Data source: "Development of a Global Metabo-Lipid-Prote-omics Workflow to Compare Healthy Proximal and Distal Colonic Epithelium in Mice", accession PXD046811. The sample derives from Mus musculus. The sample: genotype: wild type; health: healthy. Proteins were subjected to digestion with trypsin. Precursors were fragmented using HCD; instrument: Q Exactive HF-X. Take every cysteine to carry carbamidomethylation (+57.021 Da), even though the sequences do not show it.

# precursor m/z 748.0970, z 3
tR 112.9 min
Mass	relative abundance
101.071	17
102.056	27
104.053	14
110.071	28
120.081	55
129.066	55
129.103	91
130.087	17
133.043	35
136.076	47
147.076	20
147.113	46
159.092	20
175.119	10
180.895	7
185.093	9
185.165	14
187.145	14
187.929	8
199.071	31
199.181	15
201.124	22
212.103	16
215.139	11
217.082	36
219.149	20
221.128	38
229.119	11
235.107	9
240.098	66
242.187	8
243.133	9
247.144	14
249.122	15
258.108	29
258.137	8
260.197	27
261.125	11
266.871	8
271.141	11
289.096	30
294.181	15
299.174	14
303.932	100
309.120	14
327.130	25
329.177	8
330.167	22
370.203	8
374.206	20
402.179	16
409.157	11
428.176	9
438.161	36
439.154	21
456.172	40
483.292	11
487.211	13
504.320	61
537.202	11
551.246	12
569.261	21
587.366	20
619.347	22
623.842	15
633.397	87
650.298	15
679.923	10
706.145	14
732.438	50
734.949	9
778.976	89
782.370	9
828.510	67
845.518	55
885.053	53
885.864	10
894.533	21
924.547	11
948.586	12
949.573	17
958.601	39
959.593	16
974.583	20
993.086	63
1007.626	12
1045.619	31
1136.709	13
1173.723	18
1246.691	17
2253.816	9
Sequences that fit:
1. EQSELVAQALKAELVPYLLK, probability 99%
Mods: none
Calculated monoisotopic mass: 2241.2620 Da
Precursor error: +3.2 ppm
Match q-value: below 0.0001
Taxon: Mus musculus
Precursor neutral mass: 2241.269 Da
Interpreted peaks: Imm-Q 101.071, a1 102.056, y1-H2O 129.103, y1-NH3 130.087, Imm-Y 136.076, y1 147.113, y3²⁺ 187.145, b2-H2O 240.098, y2-H2O 242.187, b2 258.108, y2 260.197, int(AQA) 271.141, int(VAQ) 299.174, b3-H2O 327.130, int(SEL) 330.167, int(PYL) 374.206, b4-H2O 456.172, b5-H2O 569.261, y10²⁺ 587.366, y5 633.397, y13-NH3²⁺ 734.949, y14²⁺ 778.976, y15²⁺ 828.510, y16²⁺ 885.053, y17²⁺ 949.573, y8 974.583, y18²⁺ 993.086, y10 1173.723
Apparently also in the isolation window: TFCQLILDPIFK, 2+, precursor 747.91. Ions: b2 249.122, y2 294.181, b3 409.157, y4 504.320, y5 619.347, b5 650.298, y7 845.518, y8 958.601, y10 1246.691